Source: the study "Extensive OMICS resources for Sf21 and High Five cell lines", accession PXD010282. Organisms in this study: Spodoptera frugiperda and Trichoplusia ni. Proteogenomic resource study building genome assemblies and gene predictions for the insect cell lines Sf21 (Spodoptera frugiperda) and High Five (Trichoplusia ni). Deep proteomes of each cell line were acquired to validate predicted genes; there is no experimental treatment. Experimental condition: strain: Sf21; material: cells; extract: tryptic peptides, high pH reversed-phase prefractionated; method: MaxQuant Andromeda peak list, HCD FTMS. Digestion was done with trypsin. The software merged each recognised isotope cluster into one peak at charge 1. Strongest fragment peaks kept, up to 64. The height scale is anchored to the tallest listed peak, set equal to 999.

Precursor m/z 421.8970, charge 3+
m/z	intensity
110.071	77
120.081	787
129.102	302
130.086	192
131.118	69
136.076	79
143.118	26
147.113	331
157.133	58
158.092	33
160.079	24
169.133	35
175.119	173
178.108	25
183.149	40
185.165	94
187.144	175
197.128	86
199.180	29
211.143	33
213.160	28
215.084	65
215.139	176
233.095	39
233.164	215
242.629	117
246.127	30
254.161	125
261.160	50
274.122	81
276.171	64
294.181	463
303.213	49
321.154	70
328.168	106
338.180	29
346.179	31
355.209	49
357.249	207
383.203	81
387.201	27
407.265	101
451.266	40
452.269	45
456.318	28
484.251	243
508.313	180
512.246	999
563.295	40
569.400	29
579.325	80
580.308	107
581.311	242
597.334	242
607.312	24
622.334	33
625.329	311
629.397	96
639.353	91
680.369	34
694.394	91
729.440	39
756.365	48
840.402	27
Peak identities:
  147.113 y1
  294.181 y2
  407.265 y3
  508.313 y4
  639.353 y5
  254.161 b2
  383.203 b3
  512.246 b4
  625.329 b5
  756.365 b6
  129.102 y1-18
  130.086 y1-17
  276.171 y2-18
  355.209 a3
  484.251 a4
  597.334 a5
  187.144 TL-28 internal
  197.128 TL-18 internal
  215.084 MT-18 internal
  215.139 TL internal
  233.095 MT internal
  233.164 LF-28 internal
  261.160 LF internal
  328.168 IMT-18 internal
  346.179 IMT internal
  120.081 immonium F
Candidate sequences: {"PREEIMTLFK": "99%"}
Calculated mass: 1262.6693 Da
Mass error: -0.1 ppm
Backbone bonds with an ion: 8 of 9
Residues whose order the peaks leave open: P1-R2